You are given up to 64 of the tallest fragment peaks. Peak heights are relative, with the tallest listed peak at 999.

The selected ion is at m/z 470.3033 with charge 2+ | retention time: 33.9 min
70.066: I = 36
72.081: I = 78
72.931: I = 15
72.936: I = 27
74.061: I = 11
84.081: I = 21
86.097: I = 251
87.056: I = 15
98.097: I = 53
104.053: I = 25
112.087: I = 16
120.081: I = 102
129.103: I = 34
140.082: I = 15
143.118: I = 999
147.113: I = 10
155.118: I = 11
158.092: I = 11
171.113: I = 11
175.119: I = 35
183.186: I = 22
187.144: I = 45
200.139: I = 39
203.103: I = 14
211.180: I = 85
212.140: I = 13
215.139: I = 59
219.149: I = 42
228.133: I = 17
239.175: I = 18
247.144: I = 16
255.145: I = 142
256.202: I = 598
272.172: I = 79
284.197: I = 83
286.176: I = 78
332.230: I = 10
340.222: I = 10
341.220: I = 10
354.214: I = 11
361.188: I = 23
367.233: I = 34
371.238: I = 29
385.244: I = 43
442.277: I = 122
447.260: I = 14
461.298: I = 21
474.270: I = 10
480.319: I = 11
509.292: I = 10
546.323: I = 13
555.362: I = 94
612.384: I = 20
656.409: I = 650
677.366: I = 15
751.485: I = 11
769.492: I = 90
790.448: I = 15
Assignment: (cam)-LITIAVPR
Estimated probability: 90%
Calculated monoisotopic mass: 938.5913 Da
Intensity explained: 83%
Measured neutral mass: 938.592 Da
Order taken from the database: none
Explained peaks: y1 = 175.119, y2 = 272.172, y3 = 371.238, y4 = 442.277, y5 = 555.362, y6 = 656.409, y7 = 769.492, b1 = 171.113, b2 = 284.197, b3 = 385.244, y1-NH3 = 158.092, y2-NH3 = 255.145, y3-NH3 = 354.214, y7-H2O = 751.485, b3-H2O = 367.233, b4-H2O = 480.319, a1 = 143.118, a2 = 256.202, parent-H2O^2 = 461.298, internal IT-CO = 187.144, internal IT = 215.139, internal TIA = 286.176, immonium P = 70.066, immonium V = 72.081, immonium T = 74.061, immonium L/I = 86.097, immonium R-NH3 = 112.087

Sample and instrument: Sample conditions: method: data-dependent acquisition. Protease for the digest: trypsin. The peptide ions were fragmented by HCD.